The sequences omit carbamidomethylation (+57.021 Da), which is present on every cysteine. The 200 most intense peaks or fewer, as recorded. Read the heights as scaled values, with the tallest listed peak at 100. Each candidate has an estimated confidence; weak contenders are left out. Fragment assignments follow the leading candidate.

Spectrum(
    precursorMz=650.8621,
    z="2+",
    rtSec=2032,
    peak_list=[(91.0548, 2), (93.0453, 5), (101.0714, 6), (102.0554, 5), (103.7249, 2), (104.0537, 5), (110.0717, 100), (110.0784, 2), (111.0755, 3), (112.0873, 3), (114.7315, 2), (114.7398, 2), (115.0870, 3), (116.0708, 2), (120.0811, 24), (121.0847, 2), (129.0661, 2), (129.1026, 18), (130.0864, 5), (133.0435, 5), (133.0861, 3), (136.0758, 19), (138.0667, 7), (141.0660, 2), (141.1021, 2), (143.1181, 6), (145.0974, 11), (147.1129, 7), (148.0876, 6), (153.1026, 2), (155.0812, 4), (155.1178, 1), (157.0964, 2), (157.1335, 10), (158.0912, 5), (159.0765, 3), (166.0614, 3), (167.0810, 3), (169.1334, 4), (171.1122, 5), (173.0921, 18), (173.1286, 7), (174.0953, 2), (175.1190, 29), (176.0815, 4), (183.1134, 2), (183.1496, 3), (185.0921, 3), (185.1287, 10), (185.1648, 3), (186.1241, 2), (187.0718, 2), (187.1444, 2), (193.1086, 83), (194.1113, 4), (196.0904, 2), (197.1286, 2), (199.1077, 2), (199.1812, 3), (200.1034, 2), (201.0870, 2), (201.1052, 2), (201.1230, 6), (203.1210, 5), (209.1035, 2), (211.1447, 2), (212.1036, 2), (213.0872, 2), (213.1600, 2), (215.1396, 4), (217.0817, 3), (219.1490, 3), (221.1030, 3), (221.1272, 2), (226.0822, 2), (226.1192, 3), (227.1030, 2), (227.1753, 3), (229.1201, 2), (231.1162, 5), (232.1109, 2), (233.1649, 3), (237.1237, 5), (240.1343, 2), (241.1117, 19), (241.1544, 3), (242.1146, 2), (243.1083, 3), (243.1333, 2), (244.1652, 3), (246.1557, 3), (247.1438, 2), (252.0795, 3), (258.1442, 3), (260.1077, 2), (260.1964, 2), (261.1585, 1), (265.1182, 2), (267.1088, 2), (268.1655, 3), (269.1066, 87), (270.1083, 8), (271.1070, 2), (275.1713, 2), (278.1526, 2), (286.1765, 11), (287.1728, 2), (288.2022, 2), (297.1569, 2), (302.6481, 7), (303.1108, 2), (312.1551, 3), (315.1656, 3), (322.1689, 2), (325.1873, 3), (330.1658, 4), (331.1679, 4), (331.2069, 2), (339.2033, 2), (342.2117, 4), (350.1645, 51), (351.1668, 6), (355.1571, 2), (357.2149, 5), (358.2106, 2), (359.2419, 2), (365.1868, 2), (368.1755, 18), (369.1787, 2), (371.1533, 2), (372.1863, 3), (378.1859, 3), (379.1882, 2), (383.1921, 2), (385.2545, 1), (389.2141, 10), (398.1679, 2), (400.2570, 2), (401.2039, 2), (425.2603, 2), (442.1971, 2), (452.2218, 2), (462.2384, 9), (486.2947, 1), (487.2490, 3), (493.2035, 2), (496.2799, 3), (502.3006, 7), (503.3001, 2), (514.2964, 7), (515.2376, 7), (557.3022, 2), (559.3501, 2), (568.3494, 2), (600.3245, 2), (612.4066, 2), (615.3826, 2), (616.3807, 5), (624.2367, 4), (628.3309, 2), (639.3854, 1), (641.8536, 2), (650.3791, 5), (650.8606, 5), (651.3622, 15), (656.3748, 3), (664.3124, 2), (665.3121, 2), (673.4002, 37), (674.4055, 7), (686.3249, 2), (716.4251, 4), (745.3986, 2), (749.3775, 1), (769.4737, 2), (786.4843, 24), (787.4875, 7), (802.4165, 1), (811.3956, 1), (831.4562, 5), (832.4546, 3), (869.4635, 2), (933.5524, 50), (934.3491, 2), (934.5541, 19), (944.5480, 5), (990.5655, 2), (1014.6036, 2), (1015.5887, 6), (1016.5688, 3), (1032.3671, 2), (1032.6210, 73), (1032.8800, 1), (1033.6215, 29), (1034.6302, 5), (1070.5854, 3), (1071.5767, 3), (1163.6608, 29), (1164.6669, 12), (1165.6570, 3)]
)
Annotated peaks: immonium H at 110.0717; b2 at 269.1066; y10 at 1032.6210; b3-H2O at 350.1645; y9 at 933.5524; y7 at 673.4002; y1 at 175.1190; y10 M+1 at 1033.6215; y11 at 1163.6608; immonium F at 120.0811; y8 at 786.4843; a2 at 241.1117; y9 M+1 at 934.5541; b3 at 368.1755; y11 M+1 at 1164.6669; internal LA at 185.1287; internal LA-CO at 157.1335; b2 M+1 at 270.1083; internal SI-CO at 173.1286; y7 M+1 at 674.4055; y8 M+1 at 787.4875; y10-NH3 at 1015.5887; internal LG-CO at 143.1181; b3-H2O M+1 at 351.1668; internal SI at 201.1230; internal MV-CO at 203.1210; y10 M+2 at 1034.6302; precursor++ at 650.8606; y6 at 616.3807; immonium M at 104.0537; internal LG at 171.1122; internal MV at 231.1162; y1-NH3 at 158.0912; y3-NH3 at 342.2117; internal GSI at 258.1442; y2 at 246.1557; internal IL at 227.1753; internal FL-CO at 233.1649; immonium R-NH3 at 112.0873; internal LGGS at 315.1656; internal VF-CO at 219.1490; immonium H M+1 at 111.0755; y7-NH3 at 656.3748; internal IL-CO at 199.1812; internal MVF at 378.1859; a2 M+1 at 242.1146; internal GSI-H2O at 240.1343; precursor-H2O++ at 641.8536; internal SI-H2O at 183.1134; y3 at 359.2419; internal VF at 247.1438; b3 M+1 at 369.1787; y10-H2O at 1014.6036; b5 at 628.3309; immonium F M+1 at 121.0847; internal FL at 261.1585; b8-H2O at 811.3956
Ranked matches:
- HMVFLGGSILAR | 0.99
Mods: none
Formula: C59H97N17O14S
Precursor mass error: -1.9 ppm
Matched intensity: 58%
Bonds covered: 9 of 11
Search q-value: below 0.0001
Taxon: Echinococcus multilocularis
Neutral mass: 1299.710 Da
Order taken from the database: G7-I9

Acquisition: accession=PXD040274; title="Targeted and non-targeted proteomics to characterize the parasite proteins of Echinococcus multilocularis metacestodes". Species: Echinococcus multilocularis. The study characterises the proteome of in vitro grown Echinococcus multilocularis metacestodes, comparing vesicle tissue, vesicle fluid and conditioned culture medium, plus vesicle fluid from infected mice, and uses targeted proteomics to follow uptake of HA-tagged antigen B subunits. Conditions of this sample: material: metacestode vesicle tissue; method: nanoLC C18, Q Exactive, data-dependent label-free. The protease used was trypsin. Fragmentation was done with HCD.